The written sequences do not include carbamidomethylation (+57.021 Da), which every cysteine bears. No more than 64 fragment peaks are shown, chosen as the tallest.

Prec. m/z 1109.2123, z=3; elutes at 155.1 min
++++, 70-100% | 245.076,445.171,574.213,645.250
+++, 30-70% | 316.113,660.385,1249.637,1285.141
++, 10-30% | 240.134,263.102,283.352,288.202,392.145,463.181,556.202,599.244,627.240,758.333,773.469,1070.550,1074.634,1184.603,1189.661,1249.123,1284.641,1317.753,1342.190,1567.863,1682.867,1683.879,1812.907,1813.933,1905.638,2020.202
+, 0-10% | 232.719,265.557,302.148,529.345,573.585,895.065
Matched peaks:
y2 288.202
y4 529.345
y5 660.385
y6 773.469
y9 1074.634
y10 1189.661
y11 1317.753
y14 1682.867
y18²⁺ 1070.550
y20²⁺ 1184.603
y21²⁺ 1249.123
y22²⁺ 1284.641
b4 445.171
b5 574.213
b6 645.250
b7 758.333
b5-H2O 556.202
b6-H2O 627.240
a3 302.148
internal-DE 245.076
internal-FD 263.102
internal-DEA 316.113
internal-FDE 392.145
internal-AFDE 463.181
y14+i 1683.879
Best candidate: [-17.0265]-QAFDEAIAELDTLNEDSYKDSTLIMQLLR, probability 0.99
Modifications: cyclisation to pyroglutamate on the N-terminus
Calculated mass: 3324.6072 Da
Precursor error: +2.4 ppm
Matched intensity: 77%
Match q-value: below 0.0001
Protein match: Tyrosine 3-monooxygenase/tryptophan 5-monooxygenase activation protein, beta polypeptide a (ywhaba, A0A8P4GHV7)
Protein's organism: Dicentrarchus labrax
Order not fixed by the main ion series: Q1-D4, L10-D11, T12-E15, D16-Y18, S21-L23, Q26-L27, L28-R29

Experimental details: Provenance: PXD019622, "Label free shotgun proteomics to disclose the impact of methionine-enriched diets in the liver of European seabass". Organism of origin: Dicentrarchus labrax. The peptides come from proteins digested with trypsin. The experiment used Q Exactive as its mass spectrometer.